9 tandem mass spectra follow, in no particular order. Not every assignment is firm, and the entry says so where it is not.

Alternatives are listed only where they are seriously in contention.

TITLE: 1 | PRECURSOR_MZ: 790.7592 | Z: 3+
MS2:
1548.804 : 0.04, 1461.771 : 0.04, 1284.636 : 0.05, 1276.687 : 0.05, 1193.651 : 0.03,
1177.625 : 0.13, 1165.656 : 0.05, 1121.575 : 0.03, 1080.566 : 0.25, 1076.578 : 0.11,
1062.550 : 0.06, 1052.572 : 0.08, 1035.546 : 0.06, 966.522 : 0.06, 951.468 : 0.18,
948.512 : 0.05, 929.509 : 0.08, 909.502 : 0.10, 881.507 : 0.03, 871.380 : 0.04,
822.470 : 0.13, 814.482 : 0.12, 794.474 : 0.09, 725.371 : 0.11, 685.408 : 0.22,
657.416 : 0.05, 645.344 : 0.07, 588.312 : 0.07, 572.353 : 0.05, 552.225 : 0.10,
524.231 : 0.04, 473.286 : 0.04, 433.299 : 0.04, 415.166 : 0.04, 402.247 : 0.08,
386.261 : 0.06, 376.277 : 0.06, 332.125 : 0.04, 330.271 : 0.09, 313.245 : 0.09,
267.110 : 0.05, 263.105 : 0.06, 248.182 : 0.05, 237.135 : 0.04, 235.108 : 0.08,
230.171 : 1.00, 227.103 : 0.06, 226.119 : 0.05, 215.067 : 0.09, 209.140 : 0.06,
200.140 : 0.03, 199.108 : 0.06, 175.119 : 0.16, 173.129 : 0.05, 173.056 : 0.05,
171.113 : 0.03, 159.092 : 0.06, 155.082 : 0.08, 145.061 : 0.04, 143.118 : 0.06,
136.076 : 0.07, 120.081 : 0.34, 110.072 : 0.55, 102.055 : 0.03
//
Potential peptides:
1) [+229.1629]-NIK[+100.0160]HSGNITFDEIVNIAR (90%)
Peaks accounted for: 175.119: y(1) +R, 473.286: y(4) +NIA, 572.353: y(5) +V, 814.482: y(7) +EI, 929.509: y(8) +D, 1076.578: y(9) +F, 1177.625: y(10) +T, 1461.771: y(13) +GNI, 1548.804: y(14) +S, 685.408: b(3) +[+229.1629]-NIK[+100.0160], 822.470: b(4) +H, 909.502: b(5) +S, 966.522: b(6) +G, 1080.566: b(7) +N, 1193.651: b(8) +I, 948.512: b(6)-H2O, 1062.550: b(7)-H2O, 1276.687: b(9)-H2O, 657.416: a(3), 794.474: a(4), 881.507: a(5), 1052.572: a(7), 1165.656: a(8), 145.061: internal SG, 235.108: internal FD-CO, 263.105: internal FD, 102.055: immonium E, 110.072: immonium H, 120.081: immonium F, 230.171: intact tag

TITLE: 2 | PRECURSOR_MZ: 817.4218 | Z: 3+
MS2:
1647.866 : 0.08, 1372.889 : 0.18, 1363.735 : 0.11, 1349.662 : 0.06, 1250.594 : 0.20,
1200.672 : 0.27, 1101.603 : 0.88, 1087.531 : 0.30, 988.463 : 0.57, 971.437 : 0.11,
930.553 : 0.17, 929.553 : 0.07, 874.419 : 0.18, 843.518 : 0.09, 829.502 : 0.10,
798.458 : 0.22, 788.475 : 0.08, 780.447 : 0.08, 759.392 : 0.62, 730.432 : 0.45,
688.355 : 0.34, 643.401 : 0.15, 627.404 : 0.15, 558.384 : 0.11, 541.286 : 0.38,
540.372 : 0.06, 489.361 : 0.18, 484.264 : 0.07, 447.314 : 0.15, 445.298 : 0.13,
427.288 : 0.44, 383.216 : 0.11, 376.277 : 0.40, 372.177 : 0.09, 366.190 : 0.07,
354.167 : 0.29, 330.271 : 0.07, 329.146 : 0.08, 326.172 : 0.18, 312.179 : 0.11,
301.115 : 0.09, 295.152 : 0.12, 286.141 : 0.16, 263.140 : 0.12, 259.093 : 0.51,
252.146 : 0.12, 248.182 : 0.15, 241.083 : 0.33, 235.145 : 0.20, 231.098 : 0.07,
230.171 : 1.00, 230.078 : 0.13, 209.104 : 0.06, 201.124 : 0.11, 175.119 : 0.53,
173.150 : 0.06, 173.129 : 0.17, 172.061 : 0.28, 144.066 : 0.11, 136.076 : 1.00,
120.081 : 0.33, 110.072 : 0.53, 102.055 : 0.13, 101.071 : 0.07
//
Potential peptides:
1) [+229.1629]-ASLSK[+100.0160]LGDVYVNDAFGTAHR (90%)
Peaks accounted for: 175.119: y(1) +R, 312.179: y(2) +H, 383.216: y(3) +A, 484.264: y(4) +T, 541.286: y(5) +G, 688.355: y(6) +F, 759.392: y(7) +A, 874.419: y(8) +D, 988.463: y(9) +N, 1087.531: y(10) +V, 1250.594: y(11) +Y, 1349.662: y(12) +V, 929.553: b(6), 1101.603: b(8) +GD, 1200.672: b(9) +V, 1363.735: b(10) +Y, 295.152: y(2)-NH3, 366.190: y(3)-NH3, 971.437: y(9)-NH3, 798.458: b(5)-H2O, 173.129: internal SL-CO, 201.124: internal SL, 209.104: internal AH, 230.078: internal ND, 235.145: internal VY-CO, 263.140: internal VY, 286.141: internal LGD, 301.115: internal NDA, 329.146: internal VND, 110.072: immonium H, 120.081: immonium F, 136.076: immonium Y, 230.171: intact tag

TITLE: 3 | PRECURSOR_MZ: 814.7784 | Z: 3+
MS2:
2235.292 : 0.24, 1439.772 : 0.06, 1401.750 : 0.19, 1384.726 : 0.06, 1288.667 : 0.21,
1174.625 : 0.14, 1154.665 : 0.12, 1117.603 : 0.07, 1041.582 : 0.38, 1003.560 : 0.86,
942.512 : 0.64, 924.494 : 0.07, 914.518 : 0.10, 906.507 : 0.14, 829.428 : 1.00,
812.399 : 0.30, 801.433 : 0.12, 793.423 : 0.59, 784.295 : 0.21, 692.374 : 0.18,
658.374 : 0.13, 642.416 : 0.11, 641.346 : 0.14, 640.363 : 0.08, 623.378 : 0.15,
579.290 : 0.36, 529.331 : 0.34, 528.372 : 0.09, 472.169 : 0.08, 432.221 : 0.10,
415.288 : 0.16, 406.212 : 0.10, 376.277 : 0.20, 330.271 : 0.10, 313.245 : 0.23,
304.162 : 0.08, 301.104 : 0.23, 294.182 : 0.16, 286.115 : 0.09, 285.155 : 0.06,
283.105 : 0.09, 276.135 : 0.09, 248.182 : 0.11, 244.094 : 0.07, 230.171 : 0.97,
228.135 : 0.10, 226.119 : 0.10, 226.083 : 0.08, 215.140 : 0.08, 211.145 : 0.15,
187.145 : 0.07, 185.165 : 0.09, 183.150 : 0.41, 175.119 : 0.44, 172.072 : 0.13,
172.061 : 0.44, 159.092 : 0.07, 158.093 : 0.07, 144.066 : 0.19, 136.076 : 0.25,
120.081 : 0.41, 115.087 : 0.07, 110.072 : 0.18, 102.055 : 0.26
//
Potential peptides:
1) [+229.1629]-AENGK[+100.0160]LVINGNPITIFQER (90%)
Peaks accounted for: 175.119: y(1) +R, 304.162: y(2) +E, 432.221: y(3) +Q, 579.290: y(4) +F, 692.374: y(5) +I, 793.423: y(6) +T, 906.507: y(7) +I, 1003.560: y(8) +P, 1117.603: y(9) +N, 1174.625: y(10) +G, 1288.667: y(11) +N, 1401.750: y(12) +I, 829.428: b(5), 942.512: b(6) +L, 1041.582: b(7) +V, 1154.665: b(8) +I, 1439.772: b(11) +NGN, 158.093: y(1)-NH3, 1384.726: y(12)-NH3, 812.399: b(5)-NH3, 406.212: b(5)-H2O++, 924.494: b(6)-H2O, 801.433: a(5), 914.518: a(6), 172.072: internal NG, 183.150: internal PI-CO, 187.145: internal IT-CO, 211.145: internal PI, 215.140: internal IT, 226.083: internal EN-H2O, 228.135: internal IN, 244.094: internal EN, 276.135: internal FQ, 285.155: internal ING, 286.115: internal NGN, 102.055: immonium E, 120.081: immonium F, 230.171: intact tag

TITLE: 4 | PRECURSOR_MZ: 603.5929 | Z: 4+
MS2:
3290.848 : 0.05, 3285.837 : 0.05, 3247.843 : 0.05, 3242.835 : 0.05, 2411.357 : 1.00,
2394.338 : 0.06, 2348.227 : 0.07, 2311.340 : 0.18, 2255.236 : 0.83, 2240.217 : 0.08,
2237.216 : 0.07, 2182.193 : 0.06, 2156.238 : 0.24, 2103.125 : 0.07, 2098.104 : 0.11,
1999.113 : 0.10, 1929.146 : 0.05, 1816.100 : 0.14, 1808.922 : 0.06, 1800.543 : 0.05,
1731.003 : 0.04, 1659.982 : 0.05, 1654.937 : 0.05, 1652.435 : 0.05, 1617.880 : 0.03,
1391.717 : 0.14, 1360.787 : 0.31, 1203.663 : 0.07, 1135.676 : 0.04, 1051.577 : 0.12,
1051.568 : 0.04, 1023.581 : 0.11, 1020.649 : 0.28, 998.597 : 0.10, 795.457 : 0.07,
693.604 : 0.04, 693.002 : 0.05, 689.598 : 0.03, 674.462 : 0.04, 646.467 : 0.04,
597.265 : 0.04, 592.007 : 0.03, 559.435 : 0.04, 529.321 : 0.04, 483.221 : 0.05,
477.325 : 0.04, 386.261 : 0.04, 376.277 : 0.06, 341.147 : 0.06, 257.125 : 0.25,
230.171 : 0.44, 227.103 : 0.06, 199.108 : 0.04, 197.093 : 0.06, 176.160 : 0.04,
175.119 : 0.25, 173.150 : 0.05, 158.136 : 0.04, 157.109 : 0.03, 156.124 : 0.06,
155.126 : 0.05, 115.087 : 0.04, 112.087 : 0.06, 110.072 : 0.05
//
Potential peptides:
1) [+229.1629]-RPENPK[+100.0160]PQDGK[+229.1629]ETK[+229.1629] (40%)
2) anything else (60%)
Peaks accounted for: 376.277: y(1) +K[+229.1629], 477.325: y(2) +T, 1020.649: y(5) +GK[+229.1629]E, 1135.676: y(6) +D, 1360.787: y(8) +PQ, 1051.577: b(6), 1391.717: b(9) +PQD, 1023.581: a(6), 2411.357: prec, 112.087: immonium R-NH3, 230.171: intact tag

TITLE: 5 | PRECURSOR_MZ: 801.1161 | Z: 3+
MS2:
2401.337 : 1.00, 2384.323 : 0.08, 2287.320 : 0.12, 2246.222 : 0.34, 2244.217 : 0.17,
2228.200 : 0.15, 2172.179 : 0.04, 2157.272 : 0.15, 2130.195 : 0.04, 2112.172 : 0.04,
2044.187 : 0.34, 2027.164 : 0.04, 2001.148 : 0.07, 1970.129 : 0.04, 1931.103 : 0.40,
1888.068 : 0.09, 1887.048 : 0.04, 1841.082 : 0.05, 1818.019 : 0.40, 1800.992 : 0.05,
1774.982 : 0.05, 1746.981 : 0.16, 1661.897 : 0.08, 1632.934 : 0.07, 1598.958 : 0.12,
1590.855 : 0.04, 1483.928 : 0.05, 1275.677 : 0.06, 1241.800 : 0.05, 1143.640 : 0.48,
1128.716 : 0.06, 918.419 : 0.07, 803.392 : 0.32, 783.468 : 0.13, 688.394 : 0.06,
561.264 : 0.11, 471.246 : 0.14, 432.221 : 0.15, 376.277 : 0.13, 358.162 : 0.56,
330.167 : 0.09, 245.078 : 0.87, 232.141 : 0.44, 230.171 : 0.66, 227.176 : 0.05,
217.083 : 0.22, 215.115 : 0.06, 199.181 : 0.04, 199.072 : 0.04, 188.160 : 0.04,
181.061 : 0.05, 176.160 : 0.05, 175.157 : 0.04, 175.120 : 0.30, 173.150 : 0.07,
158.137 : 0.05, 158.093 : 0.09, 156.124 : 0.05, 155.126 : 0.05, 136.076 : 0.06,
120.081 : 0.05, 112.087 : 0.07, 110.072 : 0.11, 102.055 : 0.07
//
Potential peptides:
1) DEILLANK[+229.1629]K[+229.1629]DLEEAEGR (99%)
Peaks accounted for: 175.120: y(1) +R, 232.141: y(2) +G, 432.221: y(4) +AE, 561.264: y(5) +E, 803.392: y(7) +LE, 918.419: y(8) +D, 1275.677: y(9) +K[+229.1629], 1632.934: y(10) +K[+229.1629], 1746.981: y(11) +N, 1818.019: y(12) +A, 1931.103: y(13) +L, 2044.187: y(14) +L, 2157.272: y(15) +I, 245.078: b(2) +DE, 358.162: b(3) +I, 471.246: b(4) +L, 1483.928: b(9), 1598.958: b(10) +D, 1841.082: b(12) +LE, 1970.129: b(13) +E, 158.093: y(1)-NH3, 215.115: y(2)-NH3, 1800.992: y(12)-NH3, 2027.164: y(14)-NH3, 217.083: a(2), 330.167: a(3), 2401.337: prec, 199.181: internal IL-CO, 227.176: internal IL, 102.055: immonium E, 112.087: immonium R-NH3, 230.171: intact tag

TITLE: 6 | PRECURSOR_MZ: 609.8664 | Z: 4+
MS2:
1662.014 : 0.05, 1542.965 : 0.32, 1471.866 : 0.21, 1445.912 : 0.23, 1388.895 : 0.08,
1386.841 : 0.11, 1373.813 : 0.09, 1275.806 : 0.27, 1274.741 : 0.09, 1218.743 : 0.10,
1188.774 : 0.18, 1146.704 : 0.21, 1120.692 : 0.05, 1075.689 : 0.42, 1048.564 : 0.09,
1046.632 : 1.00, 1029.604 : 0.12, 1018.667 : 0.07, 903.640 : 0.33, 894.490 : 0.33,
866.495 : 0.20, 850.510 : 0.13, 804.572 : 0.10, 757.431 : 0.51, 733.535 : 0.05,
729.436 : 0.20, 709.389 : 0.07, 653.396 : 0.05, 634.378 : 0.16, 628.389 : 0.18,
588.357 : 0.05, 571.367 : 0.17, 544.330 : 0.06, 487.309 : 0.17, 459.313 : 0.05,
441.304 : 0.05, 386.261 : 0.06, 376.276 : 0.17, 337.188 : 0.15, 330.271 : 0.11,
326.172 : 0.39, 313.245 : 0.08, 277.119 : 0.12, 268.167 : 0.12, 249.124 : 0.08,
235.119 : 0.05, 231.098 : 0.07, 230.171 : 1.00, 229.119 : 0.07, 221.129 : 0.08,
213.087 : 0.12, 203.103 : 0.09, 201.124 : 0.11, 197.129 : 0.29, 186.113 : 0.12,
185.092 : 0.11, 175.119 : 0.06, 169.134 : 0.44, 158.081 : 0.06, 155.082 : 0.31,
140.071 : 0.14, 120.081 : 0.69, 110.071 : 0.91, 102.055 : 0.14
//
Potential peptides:
1) [+229.1629]-IK[+100.0160]GEHPGLSIGDVAK[+229.1629]K[+229.1629] (90%)
Peaks accounted for: 376.276: y(1) +K[+229.1629], 733.535: y(2) +K[+229.1629], 804.572: y(3) +A, 903.640: y(4) +V, 1018.667: y(5) +D, 1075.689: y(6) +G, 1188.774: y(7) +I, 1275.806: y(8) +S, 1388.895: y(9) +L, 1445.912: y(10) +G, 1542.965: y(11) +P, 571.367: b(2) +[+229.1629]-IK[+100.0160], 628.389: b(3) +G, 757.431: b(4) +E, 894.490: b(5) +H, 1048.564: b(7) +PG, 1662.014: y(12)-H2O, 729.436: a(4), 866.495: a(5), 268.167: internal PGL, 102.055: immonium E, 110.071: immonium H, 230.171: intact tag

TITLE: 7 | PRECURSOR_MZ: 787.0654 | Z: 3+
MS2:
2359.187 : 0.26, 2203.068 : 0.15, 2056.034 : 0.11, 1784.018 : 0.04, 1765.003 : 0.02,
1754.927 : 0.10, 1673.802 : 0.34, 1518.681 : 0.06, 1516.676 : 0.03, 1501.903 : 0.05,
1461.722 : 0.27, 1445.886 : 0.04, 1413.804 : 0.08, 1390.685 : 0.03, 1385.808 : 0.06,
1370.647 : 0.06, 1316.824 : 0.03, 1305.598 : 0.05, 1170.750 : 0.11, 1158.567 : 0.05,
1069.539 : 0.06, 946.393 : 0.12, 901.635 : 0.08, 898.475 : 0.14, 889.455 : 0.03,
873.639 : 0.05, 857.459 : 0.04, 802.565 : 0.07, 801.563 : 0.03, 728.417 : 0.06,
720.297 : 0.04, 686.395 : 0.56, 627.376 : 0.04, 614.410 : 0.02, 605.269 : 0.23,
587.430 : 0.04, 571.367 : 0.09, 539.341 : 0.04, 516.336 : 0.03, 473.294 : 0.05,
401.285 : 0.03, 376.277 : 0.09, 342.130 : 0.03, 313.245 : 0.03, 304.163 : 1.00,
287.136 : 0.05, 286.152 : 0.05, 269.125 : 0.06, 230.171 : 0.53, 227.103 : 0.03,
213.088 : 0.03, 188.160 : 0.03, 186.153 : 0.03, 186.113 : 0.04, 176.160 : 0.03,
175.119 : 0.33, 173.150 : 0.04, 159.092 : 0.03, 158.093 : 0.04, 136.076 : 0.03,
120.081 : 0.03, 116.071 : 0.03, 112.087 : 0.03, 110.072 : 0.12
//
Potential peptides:
1) [+229.1629]-IK[+100.0160]DPDASK[+229.1629]PEDWDER (90%)
Peaks accounted for: 175.119: y(1) +R, 304.163: y(2) +E, 605.269: y(4) +WD, 720.297: y(5) +D, 946.393: y(7) +PE, 1390.685: y(9) +SK[+229.1629], 1461.722: y(10) +A, 1673.802: y(12) +PD, 571.367: b(2) +[+229.1629]-IK[+100.0160], 686.395: b(3) +D, 898.475: b(5) +PD, 1413.804: b(8) +ASK[+229.1629], 1754.927: b(11) +PED, 2056.034: b(13) +WD, 158.093: y(1)-NH3, 286.152: y(2)-H2O, 287.136: y(2)-NH3, 1385.808: a(8), 2359.187: prec, 213.088: internal DP, 227.103: internal PE, 342.130: internal PED, 516.336: internal ASK[+229.1629], 728.417: internal PDASK[+229.1629], 112.087: immonium R-NH3, 159.092: immonium W, 230.171: intact tag

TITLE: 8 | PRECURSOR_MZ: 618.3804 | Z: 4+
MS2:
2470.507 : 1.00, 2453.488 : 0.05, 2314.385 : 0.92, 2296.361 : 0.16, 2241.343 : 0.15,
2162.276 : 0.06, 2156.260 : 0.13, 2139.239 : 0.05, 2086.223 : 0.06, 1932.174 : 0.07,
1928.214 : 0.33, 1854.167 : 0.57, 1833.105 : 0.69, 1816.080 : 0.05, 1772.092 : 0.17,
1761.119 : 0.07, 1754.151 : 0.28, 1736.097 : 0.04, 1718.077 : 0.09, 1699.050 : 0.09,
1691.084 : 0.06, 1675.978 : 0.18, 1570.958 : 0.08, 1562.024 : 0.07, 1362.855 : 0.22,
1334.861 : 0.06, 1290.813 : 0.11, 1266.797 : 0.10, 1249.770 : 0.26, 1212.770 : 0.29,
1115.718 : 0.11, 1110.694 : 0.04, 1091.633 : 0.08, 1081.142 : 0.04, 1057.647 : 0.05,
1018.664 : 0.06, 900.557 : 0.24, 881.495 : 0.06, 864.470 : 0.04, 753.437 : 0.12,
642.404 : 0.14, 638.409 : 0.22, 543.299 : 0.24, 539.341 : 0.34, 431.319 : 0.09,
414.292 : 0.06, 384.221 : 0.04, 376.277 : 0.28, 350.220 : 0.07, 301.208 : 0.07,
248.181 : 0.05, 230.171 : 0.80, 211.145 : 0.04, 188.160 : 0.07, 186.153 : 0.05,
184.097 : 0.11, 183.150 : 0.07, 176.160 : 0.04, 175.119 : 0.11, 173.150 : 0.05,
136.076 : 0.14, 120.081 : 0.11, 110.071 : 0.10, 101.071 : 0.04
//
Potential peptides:
1) [+229.1629]-PTDK[+229.1629]PLRLPLQDVYK[+229.1629] (99%)
Peaks accounted for: 376.277: y(1) +K[+229.1629], 539.341: y(2) +Y, 638.409: y(3) +V, 753.437: y(4) +D, 881.495: y(5) +Q, 1091.633: y(7) +PL, 1570.958: y(11), 1928.214: y(12) +K[+229.1629], 543.299: b(3) +[+229.1629]-PTD, 900.557: b(4) +K[+229.1629], 1110.694: b(6) +PL, 1266.797: b(7) +R, 1718.077: b(11), 1833.105: b(12) +D, 1932.174: b(13) +V, 864.470: y(5)-NH3, 1249.770: b(7)-NH3, 1362.855: b(8)-NH3, 1816.080: b(12)-NH3, 2470.507: prec, 101.071: immonium Q, 136.076: immonium Y, 230.171: intact tag

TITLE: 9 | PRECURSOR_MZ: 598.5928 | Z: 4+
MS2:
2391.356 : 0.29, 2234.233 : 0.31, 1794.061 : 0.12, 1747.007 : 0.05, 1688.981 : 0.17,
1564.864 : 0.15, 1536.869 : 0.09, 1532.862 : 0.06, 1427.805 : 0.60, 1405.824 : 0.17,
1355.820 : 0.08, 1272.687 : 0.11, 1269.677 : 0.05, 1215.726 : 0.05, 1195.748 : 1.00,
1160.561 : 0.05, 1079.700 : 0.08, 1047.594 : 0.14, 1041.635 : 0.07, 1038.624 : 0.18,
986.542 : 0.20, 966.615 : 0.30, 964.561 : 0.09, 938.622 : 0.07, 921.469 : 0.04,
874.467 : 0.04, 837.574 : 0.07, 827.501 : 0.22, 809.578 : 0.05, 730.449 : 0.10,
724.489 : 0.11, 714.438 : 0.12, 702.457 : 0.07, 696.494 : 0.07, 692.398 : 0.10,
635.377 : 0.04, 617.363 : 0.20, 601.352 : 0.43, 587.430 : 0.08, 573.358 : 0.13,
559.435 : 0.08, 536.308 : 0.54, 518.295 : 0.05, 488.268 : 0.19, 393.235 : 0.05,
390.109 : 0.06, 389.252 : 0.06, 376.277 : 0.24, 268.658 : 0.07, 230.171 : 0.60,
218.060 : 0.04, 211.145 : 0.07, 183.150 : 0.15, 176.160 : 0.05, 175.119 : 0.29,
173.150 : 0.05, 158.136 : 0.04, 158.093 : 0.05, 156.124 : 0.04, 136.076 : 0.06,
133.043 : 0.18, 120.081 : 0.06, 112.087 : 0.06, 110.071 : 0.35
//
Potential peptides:
1) [+229.1629]-K[+229.1629]HLEINPDHPIVETLR plus a sodium ion in place of a proton (+21.982 Da), site not determined (90%)
Peaks accounted for: 175.119: y(1) +R, 389.252: y(3) +TL, 518.295: y(4) +E, 617.363: y(5) +V, 730.449: y(6) +I, 827.501: y(7) +P, 964.561: y(8) +H, 587.430: b(1) +[+229.1629]-K[+229.1629], 724.489: b(2) +H, 837.574: b(3) +L, 966.615: b(4) +E, 1079.700: b(5) +I, 1427.805: b(8) +NPD[+21.9819], 1564.864: b(9) +H, 158.093: y(1)-NH3, 559.435: a(1), 696.494: a(2), 809.578: a(3), 938.622: a(4), 1536.869: a(9), 2391.356: prec, 110.071: immonium H, 112.087: immonium R-NH3, 230.171: intact tag

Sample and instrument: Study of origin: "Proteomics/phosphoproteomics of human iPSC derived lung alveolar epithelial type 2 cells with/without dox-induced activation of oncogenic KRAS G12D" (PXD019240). Sample from Homo sapiens. Digested with trypsin. Instrument: Q Exactive HF-X. The peak lists were processed by MaxQuant, which moves fragments of known charge to their 1+ m/z.